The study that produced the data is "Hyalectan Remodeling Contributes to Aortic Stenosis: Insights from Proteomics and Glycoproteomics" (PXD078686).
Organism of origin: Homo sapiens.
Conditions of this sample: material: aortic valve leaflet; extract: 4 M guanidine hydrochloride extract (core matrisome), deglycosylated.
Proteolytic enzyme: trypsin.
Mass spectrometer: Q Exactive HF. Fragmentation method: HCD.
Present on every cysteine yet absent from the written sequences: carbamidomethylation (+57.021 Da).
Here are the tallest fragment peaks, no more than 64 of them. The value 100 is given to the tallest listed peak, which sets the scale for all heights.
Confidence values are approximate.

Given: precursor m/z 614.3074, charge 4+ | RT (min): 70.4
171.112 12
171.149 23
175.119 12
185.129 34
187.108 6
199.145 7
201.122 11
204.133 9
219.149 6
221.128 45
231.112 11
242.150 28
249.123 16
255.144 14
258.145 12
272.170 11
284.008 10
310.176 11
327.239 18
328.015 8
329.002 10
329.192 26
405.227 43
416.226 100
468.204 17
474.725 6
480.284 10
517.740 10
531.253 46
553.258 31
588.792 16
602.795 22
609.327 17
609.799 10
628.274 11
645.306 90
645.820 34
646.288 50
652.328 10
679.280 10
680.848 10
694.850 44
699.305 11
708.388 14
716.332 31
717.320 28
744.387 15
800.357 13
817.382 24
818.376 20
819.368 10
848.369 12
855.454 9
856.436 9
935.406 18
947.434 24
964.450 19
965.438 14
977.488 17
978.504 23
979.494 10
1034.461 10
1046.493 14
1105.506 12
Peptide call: [+42.0106]-ESFHTRFSAWTPFSNKSLNR
Est. probability: 90%
Mass error: +5.2 ppm; Share of listed intensity explained: 13%; Protein: Epithelial cell-transforming sequence 2 oncogene-like (ECT2L, Q008S8); Residues: 2-21; Taxon: Homo sapiens; Measured neutral mass: 2453.200 Da
Annotated peaks: 175.12 is y1 +R; 800.36 is b6; 947.43 is b7 +F; 1034.46 is b8 +S; 517.74 is b8(2+); 1105.51 is b9 +A; 553.26 is b9(2+); 646.29 is b10(2+) +W; 609.80 is p-18(4+)